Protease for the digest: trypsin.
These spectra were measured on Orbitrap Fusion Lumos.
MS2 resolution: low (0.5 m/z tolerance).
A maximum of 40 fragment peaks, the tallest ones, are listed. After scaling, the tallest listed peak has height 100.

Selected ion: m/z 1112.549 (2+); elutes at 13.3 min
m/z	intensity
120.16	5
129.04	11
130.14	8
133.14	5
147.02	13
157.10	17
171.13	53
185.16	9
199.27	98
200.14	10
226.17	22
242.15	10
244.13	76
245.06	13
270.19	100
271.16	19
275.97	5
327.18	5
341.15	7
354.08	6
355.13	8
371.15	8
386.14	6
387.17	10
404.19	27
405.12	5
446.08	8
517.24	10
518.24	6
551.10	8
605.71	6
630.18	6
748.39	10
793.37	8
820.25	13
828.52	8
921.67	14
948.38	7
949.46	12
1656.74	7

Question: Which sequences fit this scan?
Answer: VVAIGEC(cam)GLDFDRLQFC(cam)PK (prob. 0.99)

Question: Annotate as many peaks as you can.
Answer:
imm F 120.16
y1-H2O 129.04
y1 147.02
a2 171.13
b2 199.27
y2-H2O 226.17
a3 242.15
y2 244.13
b3 270.19
a4 355.13
y3-H2O 386.14
y3-NH3 387.17
y3 404.19
y3 isotope 405.12
y4 551.10
y9²⁺ 605.71
y12²⁺ 748.39
y13²⁺ 828.52
y15²⁺ 921.67
y7 948.38
b15-NH3 1656.74

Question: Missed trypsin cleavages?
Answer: 1, after R13.

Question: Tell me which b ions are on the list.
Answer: b2 and b3.